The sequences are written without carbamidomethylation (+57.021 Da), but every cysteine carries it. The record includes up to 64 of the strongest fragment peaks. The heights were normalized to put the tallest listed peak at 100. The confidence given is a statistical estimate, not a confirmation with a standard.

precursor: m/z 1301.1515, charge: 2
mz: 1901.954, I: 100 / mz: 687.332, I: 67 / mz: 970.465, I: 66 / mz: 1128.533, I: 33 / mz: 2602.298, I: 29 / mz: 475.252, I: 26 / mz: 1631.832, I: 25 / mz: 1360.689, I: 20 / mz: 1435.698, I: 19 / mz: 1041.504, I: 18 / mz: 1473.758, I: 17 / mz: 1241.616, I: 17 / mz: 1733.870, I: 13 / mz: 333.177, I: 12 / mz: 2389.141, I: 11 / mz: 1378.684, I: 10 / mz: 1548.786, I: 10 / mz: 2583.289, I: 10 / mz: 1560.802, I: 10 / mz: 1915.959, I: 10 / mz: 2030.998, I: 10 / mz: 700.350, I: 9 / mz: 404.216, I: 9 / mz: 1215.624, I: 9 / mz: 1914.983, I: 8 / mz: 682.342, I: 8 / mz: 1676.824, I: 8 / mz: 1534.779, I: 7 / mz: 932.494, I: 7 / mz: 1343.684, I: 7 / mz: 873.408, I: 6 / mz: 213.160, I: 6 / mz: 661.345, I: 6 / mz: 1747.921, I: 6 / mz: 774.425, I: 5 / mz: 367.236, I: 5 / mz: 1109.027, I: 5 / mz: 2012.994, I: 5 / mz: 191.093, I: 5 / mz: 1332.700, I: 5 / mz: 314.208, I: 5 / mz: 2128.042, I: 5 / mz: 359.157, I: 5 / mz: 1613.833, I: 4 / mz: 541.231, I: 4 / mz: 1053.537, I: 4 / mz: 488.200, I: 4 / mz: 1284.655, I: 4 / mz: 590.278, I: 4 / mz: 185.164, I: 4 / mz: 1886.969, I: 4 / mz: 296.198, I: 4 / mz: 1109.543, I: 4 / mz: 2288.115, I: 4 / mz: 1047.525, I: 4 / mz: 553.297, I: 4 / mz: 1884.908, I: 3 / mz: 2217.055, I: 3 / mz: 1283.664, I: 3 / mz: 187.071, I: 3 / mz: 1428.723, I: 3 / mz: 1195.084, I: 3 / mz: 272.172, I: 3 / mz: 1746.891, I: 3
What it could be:
* VLTAGEEPAGGALGHISAPWPDAAGEK | 99%
Calculated monoisotopic mass: 2600.2871 Da
Matched intensity: 81%
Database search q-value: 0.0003
From protein: Glycogen branching enzyme (SRIMR7_29830, A0ABY3Z8A4)
Order taken from the database: V1-L2, G5-E6, P8-A9, G11-A12, G25-K27
Fragment annotation:
mz,ion
185.164,a2
187.071,internal GE
213.160,b2
296.198,b3-H2O
314.208,b3
333.177,y3
359.157,internal TAGE
367.236,b4-H2O
404.216,y4
475.252,y5
553.297,b6-H2O
590.278,y6
682.342,b7-H2O
687.332,y7
700.350,b7
873.408,y8
970.465,y9
1041.504,y10
1109.027,y23^2
1128.533,y11
1195.084,y25^2
1241.616,y12
1332.700,a15
1360.689,b15
1378.684,y13
1435.698,y14
1473.758,b16
1548.786,y15
1560.802,b17
1613.833,b18-H2O
1631.832,b18
1676.824,y17
1733.870,y18
1884.908,y20-NH3
1886.969,a20
1901.954,y20
1914.983,b20
2012.994,y21-H2O
2030.998,y21
2217.055,y23
2288.115,y24
2389.141,y25

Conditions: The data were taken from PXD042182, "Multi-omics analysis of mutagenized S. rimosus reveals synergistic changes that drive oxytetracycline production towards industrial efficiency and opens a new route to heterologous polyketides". The sample was prepared from Streptomyces rimosus subsp. rimosus. Recorded for this sample: material: cells. The peptides result from digestion with trypsin. Mass spectrometer: Q Exactive HF. These are deconvoluted peaks, so an ion of higher charge, the precursor included, can appear at its 1+ m/z.